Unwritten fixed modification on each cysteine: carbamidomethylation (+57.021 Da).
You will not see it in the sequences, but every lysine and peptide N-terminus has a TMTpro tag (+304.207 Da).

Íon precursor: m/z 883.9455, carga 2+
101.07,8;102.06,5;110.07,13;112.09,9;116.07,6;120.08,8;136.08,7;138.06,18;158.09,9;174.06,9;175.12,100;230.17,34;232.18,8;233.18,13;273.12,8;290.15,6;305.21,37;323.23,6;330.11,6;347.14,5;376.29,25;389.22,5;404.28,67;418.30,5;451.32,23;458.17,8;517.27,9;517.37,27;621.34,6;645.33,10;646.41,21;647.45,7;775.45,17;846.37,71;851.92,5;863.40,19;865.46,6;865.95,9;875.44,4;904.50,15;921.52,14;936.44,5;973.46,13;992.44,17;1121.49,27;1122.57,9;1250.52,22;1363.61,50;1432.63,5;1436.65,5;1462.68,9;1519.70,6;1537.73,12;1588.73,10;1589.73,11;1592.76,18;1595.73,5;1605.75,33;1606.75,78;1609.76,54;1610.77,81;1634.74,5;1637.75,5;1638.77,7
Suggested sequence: VIEEEW[Dioxidation]QQVDR
Reliability: fairly high
Alternative assignments: none
Modified residues: dioxidation on W6
Precursor mass error: -2.4 ppm
Matched intensity: 49%
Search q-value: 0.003
Interpreted peaks: 175.12 y_1 | 290.15 y_2 | 389.22 y_3 | 517.27 y_4 | 645.33 y_5 | 863.40 y_6 | 992.44 y_7 | 1121.49 y_8 | 1363.61 y_10 | 404.28 b_1 | 517.37 b_2 | 646.41 b_3 | 775.45 b_4 | 904.50 b_5 | 1122.57 b_6 | 158.09 y_1-NH3 | 273.12 y_2-NH3 | 846.37 y_6-NH3 | 376.29 a_1 | 875.44 prec-NH3++ | 347.14 int(W[Dioxidation]Q) | 101.07 imm Q | 102.06 imm E | 112.09 imm R-NH3 | 305.21 cleaved tag

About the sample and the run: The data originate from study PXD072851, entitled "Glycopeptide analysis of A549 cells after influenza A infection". Sample details: organism: Homo sapiens; influenza A virus; strain: A549; material: cells; fraction: F14. The peptides result from digestion with trypsin. How were the ions fragmented? By HCD.